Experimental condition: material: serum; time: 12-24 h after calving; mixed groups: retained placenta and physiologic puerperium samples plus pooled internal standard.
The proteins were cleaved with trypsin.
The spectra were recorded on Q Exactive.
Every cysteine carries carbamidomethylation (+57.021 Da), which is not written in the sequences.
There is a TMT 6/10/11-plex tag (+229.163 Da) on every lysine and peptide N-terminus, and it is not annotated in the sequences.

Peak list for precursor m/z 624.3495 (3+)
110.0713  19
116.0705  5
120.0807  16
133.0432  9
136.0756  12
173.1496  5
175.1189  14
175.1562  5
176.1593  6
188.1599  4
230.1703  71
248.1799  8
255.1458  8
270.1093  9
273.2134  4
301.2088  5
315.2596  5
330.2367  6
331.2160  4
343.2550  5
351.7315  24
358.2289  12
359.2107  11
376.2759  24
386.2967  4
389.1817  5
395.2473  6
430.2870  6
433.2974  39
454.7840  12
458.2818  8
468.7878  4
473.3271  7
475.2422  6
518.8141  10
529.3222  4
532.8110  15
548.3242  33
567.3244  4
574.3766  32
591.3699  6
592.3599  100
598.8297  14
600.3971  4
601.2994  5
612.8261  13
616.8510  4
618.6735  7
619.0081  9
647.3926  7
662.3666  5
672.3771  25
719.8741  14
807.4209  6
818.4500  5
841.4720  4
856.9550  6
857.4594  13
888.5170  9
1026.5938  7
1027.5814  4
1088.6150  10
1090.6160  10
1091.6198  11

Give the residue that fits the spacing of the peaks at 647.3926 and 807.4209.
Observed 160.0283, residue mass 160.0306, matched to cysteine (C) with carbamidomethylation.

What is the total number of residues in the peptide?
10 residues long.

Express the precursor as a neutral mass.
1870.027 Da, i.e. (m/z − 1.00728) × 3.

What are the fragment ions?
120.08 -> imm F, 133.04 -> imm C(cam), 230.17 -> tag ion, 351.73 -> b2(2+), 376.28 -> y1, 395.25 -> b3(2+), 433.30 -> y2, 532.81 -> b5(2+), 548.32 -> y3, 612.83 -> b6(2+), 618.67 -> precursor-NH3(3+), 619.01 -> precursor-NH3(3+)+i, 647.39 -> y4, 662.37 -> b7(2+), 719.87 -> b8(2+), 807.42 -> y5

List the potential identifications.
KDSFQCVN(deam)GK (near certain, 99%)

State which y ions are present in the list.
y1, y2, y3, y4 and y5.